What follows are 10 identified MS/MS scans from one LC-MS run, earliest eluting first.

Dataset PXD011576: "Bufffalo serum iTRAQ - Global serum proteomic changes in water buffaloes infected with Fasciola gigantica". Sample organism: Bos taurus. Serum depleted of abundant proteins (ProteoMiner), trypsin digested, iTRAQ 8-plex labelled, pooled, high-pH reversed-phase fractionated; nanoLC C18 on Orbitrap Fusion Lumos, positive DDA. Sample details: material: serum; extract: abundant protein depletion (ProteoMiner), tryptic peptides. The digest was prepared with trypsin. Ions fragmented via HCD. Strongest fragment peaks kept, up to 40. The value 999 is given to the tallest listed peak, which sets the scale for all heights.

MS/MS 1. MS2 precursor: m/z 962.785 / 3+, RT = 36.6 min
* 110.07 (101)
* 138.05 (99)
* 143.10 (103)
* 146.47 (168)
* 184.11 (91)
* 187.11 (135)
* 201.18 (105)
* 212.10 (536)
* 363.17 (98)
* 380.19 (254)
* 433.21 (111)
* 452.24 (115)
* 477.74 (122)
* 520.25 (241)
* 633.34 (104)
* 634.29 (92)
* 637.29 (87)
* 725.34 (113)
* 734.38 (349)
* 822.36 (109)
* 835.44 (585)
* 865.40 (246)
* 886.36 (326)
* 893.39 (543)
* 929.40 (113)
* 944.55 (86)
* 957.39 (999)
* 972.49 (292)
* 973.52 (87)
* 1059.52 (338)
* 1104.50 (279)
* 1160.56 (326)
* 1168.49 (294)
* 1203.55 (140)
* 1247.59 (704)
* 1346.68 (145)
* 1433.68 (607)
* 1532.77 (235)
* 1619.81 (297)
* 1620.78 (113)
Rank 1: [+304.2054]-M[+15.9949]SGEC[+58.0055]APNVSVSVSTSHTTISGGGSR
Posterior probability: 0.90
Annotation:
b6 957.39
y13 1247.59
y15 1433.68
y9 835.44
internal-PN 212.10
y8 734.38
y11 1059.52
y12 1160.56
b5 886.36
y17 1619.81
b8 1168.49
y10 972.49
b8-CH4SO 1104.50
y6 520.25
y16 1532.77
y14 1346.68
b9-CH4SO 1203.55
internal-VS 187.11
y10-H2O^2+ 477.74
b1 452.24
b4 725.34
a6 929.40
y5 433.21
b5-CH4SO 822.36
y7 633.34
imm(H) 110.07
internal-PN-CO 184.11

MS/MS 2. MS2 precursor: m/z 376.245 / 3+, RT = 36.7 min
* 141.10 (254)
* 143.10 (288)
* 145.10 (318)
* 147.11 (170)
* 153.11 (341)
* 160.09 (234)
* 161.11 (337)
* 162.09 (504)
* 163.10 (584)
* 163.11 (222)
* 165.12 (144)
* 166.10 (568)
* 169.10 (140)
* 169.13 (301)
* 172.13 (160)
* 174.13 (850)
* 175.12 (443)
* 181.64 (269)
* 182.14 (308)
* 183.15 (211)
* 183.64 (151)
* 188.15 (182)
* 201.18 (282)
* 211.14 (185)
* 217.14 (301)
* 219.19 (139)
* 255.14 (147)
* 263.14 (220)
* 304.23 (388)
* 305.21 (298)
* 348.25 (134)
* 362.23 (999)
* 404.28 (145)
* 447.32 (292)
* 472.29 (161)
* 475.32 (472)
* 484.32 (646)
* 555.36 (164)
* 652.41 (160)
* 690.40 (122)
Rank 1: (+304.21)-GLPAPIVR
Posterior probability: 0.98
Modifications: an iTRAQ 8-plex tag on the N-terminus; Calculated mass: 1125.7177 Da; Bond coverage: 5 of 7; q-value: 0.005; Residues the ladder does not order: P5-V7
Annotation:
b1 362.23
y4 484.32
b2 475.32
y1 175.12
intact tag 305.21
a2 447.32
y5 555.36
y6 652.41

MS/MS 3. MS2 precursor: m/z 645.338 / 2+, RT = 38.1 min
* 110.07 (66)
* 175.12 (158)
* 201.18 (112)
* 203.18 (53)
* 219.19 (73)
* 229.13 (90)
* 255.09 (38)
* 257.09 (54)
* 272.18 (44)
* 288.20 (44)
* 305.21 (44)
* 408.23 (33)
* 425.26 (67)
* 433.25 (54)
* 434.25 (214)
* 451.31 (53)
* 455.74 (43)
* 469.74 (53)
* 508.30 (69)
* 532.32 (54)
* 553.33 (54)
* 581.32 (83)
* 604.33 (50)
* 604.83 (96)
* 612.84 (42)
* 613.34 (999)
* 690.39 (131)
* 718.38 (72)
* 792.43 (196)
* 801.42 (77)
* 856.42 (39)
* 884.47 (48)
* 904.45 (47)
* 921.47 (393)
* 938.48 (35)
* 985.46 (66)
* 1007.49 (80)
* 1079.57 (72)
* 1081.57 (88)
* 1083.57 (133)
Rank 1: (+304.21)-EFHM(+15.99)HLR
Posterior probability: 0.99
Modifications: an iTRAQ 8-plex tag on the N-terminus and oxidation on M4; Calculated mass: 1288.6653 Da; Bond coverage: 6 of 6; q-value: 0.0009; Residues the ladder does not order: none
Annotation:
precursor-CH4SO^2+ 613.34
b1 434.25
y6-CH4SO 792.43
y1 175.12
a3 690.39
b2 581.32
b4-CH4SO 801.42
b3 718.38
y4-CH4SO 508.30
y3 425.26
imm(H) 110.07
a2 553.33
intact tag 305.21
y2 288.20
y6 856.42
b5-CH4SO 938.48
y3-NH3 408.23

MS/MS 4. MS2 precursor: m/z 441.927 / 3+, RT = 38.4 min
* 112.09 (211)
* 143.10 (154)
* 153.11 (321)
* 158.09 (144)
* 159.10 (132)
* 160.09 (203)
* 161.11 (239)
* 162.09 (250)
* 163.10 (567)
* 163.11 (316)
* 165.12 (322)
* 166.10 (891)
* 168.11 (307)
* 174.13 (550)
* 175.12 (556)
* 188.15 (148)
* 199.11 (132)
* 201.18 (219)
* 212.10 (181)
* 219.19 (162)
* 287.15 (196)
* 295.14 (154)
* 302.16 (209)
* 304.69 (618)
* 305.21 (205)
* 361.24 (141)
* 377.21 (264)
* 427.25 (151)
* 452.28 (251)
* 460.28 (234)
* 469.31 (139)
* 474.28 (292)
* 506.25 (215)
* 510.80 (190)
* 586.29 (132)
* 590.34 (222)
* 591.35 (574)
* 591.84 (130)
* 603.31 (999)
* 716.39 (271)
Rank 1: (+304.21)-FRLPETTR
Posterior probability: 0.99
Modifications: an iTRAQ 8-plex tag on the N-terminus; Calculated mass: 1322.7613 Da; Bond coverage: 6 of 7; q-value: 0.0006; Residues the ladder does not order: none
Annotation:
y5 603.31
b2^2+ 304.69
b2-NH3 591.35
y1 175.12
b5^2+ 474.28
y6 716.39
y3 377.21
b1 452.28
y4 506.25
imm(R-NH3) 112.09
y5^2+ 302.16
intact tag 305.21
y1-NH3 158.09
b3^2+ 361.24

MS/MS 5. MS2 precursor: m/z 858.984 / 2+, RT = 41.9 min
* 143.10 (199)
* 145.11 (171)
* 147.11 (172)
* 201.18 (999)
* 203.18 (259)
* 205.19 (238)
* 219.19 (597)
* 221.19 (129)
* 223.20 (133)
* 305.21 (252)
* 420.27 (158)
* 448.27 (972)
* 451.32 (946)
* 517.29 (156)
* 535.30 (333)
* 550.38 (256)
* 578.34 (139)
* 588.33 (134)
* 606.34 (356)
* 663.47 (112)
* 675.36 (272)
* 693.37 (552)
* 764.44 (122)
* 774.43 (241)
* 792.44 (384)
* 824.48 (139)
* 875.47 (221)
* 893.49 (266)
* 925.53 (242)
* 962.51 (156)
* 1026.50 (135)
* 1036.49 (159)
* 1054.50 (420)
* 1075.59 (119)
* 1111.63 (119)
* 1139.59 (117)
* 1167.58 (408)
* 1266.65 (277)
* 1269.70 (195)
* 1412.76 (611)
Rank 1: [+304.2054]-ESATVTC[+58.0055]LVK[+304.2054]
Posterior probability: 0.90
Annotation:
y1 451.32
b4 693.37
b7 1054.50
b8 1167.58
b5 792.44
b9 1266.65
b4-H2O 675.36
b6 893.49
y2 550.38
intact tag 305.21
y5 925.53
b5-H2O 774.43
b6-H2O 875.47
b7-H2O 1036.49
y4 824.48
a7 1026.50
a5 764.44
a8 1139.59
y3 663.47

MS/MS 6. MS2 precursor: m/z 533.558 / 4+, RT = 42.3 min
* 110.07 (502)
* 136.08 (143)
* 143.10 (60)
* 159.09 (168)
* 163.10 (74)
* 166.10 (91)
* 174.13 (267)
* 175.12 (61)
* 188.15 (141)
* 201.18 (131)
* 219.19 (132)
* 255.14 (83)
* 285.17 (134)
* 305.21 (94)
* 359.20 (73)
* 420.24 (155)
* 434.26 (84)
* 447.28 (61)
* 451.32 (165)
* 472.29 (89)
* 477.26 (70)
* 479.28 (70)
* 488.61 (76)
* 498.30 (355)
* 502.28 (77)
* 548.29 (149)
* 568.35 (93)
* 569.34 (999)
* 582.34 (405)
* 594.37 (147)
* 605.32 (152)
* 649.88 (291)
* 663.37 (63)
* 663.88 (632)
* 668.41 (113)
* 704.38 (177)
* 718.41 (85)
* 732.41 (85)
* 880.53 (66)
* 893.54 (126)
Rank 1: (+304.21)-EEK(+304.21)PAYHVPLSPR
Posterior probability: 0.99
Modifications: an iTRAQ 8-plex tag on the N-terminus and an iTRAQ 8-plex tag on K3; Calculated mass: 2130.2047 Da; Bond coverage: 9 of 12; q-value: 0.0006; Residues the ladder does not order: E2-K3, P4-A5, S11-P12
Annotation:
y5 569.34
b6^2+ 663.88
imm(H) 110.07
b5^2+ 582.34
b3^2+ 498.30
imm(Y) 136.08
y5^2+ 285.17
y6 668.41
intact tag 305.21
y4 472.29
b7^2+ 732.41
b1 434.26
y2-NH3 255.14
b7^3+ 488.61
y3 359.20
y1 175.12

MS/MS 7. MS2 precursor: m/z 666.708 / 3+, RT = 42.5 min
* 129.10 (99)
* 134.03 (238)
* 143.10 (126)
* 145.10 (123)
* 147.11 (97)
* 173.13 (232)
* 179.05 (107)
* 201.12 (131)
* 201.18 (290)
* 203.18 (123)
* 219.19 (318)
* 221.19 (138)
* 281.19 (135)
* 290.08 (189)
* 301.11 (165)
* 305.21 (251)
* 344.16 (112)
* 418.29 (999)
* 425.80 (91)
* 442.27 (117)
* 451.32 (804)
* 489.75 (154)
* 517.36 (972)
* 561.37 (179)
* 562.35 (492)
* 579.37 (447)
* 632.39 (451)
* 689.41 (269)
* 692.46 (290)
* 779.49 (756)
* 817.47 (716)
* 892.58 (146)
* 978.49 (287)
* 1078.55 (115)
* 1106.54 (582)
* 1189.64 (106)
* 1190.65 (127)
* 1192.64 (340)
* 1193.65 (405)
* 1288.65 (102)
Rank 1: [+304.2054]-LVDGQC[+58.0055]QISLQK[+304.2054]
Posterior probability: 0.90
Annotation:
b1 418.29
b2 517.36
y1 451.32
y4 779.49
b5 817.47
b7 1106.54
y2-NH3 562.35
b3 632.39
y2 579.37
y3 692.46
b6 978.49
b4 689.41
intact tag 305.21
internal-IS-CO 173.13
internal-QC[+58.0055] 290.08
internal-DGQ 301.11
y5 892.58
internal-IS 201.12
a7 1078.55
b9-H2O 1288.65

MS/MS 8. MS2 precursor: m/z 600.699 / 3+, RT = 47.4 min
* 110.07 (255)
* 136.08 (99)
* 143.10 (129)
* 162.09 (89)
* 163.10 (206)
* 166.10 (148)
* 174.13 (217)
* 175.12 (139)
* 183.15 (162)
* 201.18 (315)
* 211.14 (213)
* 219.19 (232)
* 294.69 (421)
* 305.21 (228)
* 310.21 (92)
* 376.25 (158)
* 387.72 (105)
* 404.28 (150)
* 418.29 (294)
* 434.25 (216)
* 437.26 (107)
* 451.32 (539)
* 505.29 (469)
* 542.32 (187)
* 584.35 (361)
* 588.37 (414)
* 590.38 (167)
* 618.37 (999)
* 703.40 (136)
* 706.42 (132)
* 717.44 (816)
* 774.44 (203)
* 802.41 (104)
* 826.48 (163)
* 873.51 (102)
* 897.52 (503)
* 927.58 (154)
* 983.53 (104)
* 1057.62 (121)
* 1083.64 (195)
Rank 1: (+304.21)-EALVPLVADHK(+304.21)
Posterior probability: 0.99
Modifications: an iTRAQ 8-plex tag on the N-terminus and an iTRAQ 8-plex tag on K11; Calculated mass: 1799.0766 Da; Bond coverage: 9 of 10; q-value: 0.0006; Residues the ladder does not order: P5-L6
Annotation:
b3 618.37
b4 717.44
y1 451.32
b2 505.29
y2^2+ 294.69
y2 588.37
imm(H) 110.07
intact tag 305.21
b1 434.25
internal-PL 211.14
y4 774.44
y7 1083.64
y7^2+ 542.32
a3 590.38
internal-PL-CO 183.15
b6 927.58
y3 703.40
y5^2+ 437.26
y4^2+ 387.72
y5 873.51
internal-LVP 310.21

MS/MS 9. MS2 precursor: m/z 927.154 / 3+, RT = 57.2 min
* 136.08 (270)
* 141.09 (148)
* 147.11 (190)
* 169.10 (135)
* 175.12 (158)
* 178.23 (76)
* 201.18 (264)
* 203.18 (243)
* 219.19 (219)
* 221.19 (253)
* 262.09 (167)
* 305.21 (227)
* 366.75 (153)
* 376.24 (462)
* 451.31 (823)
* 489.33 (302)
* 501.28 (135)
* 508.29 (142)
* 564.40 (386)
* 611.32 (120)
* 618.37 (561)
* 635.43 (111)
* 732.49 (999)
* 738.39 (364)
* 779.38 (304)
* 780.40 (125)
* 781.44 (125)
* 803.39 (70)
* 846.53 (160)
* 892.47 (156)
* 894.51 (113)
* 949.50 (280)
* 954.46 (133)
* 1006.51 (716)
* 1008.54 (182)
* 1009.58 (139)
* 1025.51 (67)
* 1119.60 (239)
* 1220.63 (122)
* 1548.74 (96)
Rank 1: [+304.2054]-ALEC[+58.0055]LGGIGPSGHTDYNPALK[+304.2054]
Posterior probability: 0.90
Annotation:
y4 732.49
y1 451.31
b7 1006.51
b3 618.37
b1 376.24
y2 564.40
b4 779.38
b2 489.33
b6 949.50
imm(Y) 136.08
b8 1119.60
intact tag 305.21
y5 846.53
b5 892.47
y4^2+ 366.75
y6 1009.58
internal-PA 169.10
y3 635.43

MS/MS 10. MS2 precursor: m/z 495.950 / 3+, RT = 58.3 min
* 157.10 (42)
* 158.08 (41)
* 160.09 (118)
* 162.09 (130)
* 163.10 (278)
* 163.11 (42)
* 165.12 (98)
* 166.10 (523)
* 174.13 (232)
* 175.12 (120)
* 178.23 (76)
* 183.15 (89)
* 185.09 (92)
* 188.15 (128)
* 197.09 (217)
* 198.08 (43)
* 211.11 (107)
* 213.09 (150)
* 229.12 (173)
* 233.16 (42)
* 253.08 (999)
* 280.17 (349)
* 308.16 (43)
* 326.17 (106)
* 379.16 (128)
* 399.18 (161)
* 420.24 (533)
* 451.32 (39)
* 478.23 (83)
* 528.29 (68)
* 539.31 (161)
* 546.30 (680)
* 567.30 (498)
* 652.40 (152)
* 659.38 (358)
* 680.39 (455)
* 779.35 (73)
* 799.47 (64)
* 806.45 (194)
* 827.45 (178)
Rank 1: (+304.21)-DFLFLGTNVR
Posterior probability: 0.99
Modifications: an iTRAQ 8-plex tag on the N-terminus; Calculated mass: 1484.8294 Da; Bond coverage: 6 of 9; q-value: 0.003; Residues the ladder does not order: G6-V9
Annotation:
y5 546.30
b1 420.24
b2 567.30
b3 680.39
y6 659.38
y7 806.45
b4 827.45
a2 539.31
a3 652.40
y1 175.12
y5-H2O 528.29